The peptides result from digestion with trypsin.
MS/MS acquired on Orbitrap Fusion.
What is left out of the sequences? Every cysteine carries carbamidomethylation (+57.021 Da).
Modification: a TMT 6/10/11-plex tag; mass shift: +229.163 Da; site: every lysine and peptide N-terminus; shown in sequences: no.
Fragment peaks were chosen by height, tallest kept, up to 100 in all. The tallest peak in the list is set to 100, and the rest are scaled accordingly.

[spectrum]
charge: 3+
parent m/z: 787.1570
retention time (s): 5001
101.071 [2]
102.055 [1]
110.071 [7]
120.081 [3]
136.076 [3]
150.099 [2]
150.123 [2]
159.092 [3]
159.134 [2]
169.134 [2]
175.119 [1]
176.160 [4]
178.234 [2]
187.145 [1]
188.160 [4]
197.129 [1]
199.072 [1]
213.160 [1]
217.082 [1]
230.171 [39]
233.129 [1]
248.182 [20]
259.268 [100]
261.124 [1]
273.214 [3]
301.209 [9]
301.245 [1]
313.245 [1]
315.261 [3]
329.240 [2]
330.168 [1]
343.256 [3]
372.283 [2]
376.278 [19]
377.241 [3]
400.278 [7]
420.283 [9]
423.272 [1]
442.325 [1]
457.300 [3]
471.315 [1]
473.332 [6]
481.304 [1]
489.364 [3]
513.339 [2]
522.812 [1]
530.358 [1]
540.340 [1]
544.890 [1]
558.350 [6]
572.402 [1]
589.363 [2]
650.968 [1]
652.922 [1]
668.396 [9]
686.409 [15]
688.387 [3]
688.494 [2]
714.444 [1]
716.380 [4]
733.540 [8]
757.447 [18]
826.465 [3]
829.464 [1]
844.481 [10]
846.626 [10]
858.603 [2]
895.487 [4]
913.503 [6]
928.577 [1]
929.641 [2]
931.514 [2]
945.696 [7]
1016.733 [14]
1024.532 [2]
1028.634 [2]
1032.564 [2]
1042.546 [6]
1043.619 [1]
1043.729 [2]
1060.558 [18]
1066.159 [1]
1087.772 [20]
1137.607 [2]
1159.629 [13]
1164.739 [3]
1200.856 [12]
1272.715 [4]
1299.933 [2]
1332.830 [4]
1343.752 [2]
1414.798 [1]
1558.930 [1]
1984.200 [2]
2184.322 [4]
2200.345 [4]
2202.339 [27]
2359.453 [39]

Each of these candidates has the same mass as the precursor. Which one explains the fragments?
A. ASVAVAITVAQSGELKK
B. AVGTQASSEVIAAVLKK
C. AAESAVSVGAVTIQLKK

It's B: AVGTQASSEVIAAVLKK. b and y ions matched to peaks: 6 for A, 22 for B and 7 for C.

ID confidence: very high
Fragment matches: [(376.278, "y1"), (733.540, "y2"), (846.626, "y3"), (945.696, "y4"), (1016.733, "y5"), (1087.772, "y6"), (1200.856, "y7"), (1299.933, "y8"), (301.209, "b1"), (400.278, "b2"), (457.300, "b3"), (558.350, "b4"), (686.409, "b5"), (757.447, "b6"), (844.481, "b7"), (931.514, "b8"), (1060.558, "b9"), (1159.629, "b10"), (1272.715, "b11"), (1343.752, "b12"), (1414.798, "b13"), (1984.200, "b16"), (540.340, "b4-H2O"), (668.396, "b5-H2O"), (826.465, "b7-H2O"), (913.503, "b8-H2O"), (1042.546, "b9-H2O"), (273.214, "a1"), (372.283, "a2"), (530.358, "a4"), (1032.564, "a9"), (101.071, "Q immonium"), (102.055, "E immonium"), (230.171, "whole tag")]